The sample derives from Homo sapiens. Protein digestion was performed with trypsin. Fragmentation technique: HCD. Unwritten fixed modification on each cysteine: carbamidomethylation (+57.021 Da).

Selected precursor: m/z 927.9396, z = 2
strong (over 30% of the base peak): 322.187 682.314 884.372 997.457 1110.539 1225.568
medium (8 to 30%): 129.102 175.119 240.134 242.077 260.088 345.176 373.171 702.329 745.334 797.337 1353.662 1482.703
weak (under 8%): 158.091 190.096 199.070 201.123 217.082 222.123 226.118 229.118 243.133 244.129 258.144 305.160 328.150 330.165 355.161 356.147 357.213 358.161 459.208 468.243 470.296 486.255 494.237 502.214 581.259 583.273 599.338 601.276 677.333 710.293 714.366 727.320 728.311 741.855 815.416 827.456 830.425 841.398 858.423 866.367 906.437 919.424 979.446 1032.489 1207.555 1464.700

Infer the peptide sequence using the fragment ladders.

Since the precursor at m/z 927.9396 has charge 2+, its neutral mass is 1853.865 Da.

y-ion series, C-terminus onward, starting at 19.018 (water plus a proton):
y1 175.119: +156.101 = R
y2 322.187: +147.068 = F
y4 494.237: +172.050 = maybe D + G; order not shown
y6 682.314: +188.077 = maybe G + M, or S + T; order not shown
y7 797.337: +115.023 = D
y8 884.372: +87.035 = S
y9 997.457: +113.085 = L/I
y10 1110.539: +113.082 = L/I
y11 1225.568: +115.029 = D
y12 1353.662: +128.094 = K
y13 1482.703: +129.041 = E
Subtracting the last y ion from MH+: 372.17 = maybe W + W

The b-ion series, read from the N-terminus, with a start of 1.007 (one proton):
b2 260.088: +259.081 = maybe C(+57.02) + V, or M + Q; order not shown
b3 373.171: +113.083 = L/I
b4 502.214: +129.043 = E
b6 745.334: +243.120 = maybe D + K, or G + W, or R + S; order not shown
b7 858.423: +113.089 = L/I

Partial sequence: [gap 259.081]LEKDLLSD[gap 188.077][gap 172.050]FR. L stands for leucine or isoleucine, which have the same mass.

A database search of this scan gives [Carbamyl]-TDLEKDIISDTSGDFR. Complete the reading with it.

[Carbamyl]-TD accounts for the 259.081 gap (calc. 259.080).
TS accounts for the 188.077 gap (calc. 188.080).
GD accounts for the 172.050 gap (calc. 172.048).
The whole peptide comes to 1853.864 Da, against 1853.865 measured.

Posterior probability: 0.99
Peak labels: y1-NH3 158.091 | y1 175.119 | int(DT-H2O) 199.070 | int(IS) 201.123 | int(DT) 217.082 | int(DL) 229.118 | int(EK-H2O) 240.134 | b2-H2O 242.077 | int(LE) 243.133 | int(KD) 244.129 | int(EK) 258.144 | b2 260.088 | y2-NH3 305.160 | y2 322.187 | a3 345.176 | b3-H2O 355.161 | int(KDI) 357.213 | int(DLE) 358.161 | b3 373.171 | int(KDII) 470.296 | b8^2+ 486.255 | y4 494.237 | b4 502.214 | y12^2+ 677.333 | y6 682.314 | b6-H2O 727.320 | b6-NH3 728.311 | y13^2+ 741.855 | b6 745.334 | y7 797.337 | a7 830.425 | b7-NH3 841.398 | b7 858.423 | y8-H2O 866.367 | y8 884.372 | precursor-NH3^2+ 919.424 | y9-H2O 979.446 | y9 997.457 | y10 1110.539 | y11-H2O 1207.555 | y11 1225.568 | y12 1353.662 | y13-H2O 1464.700 | y13 1482.703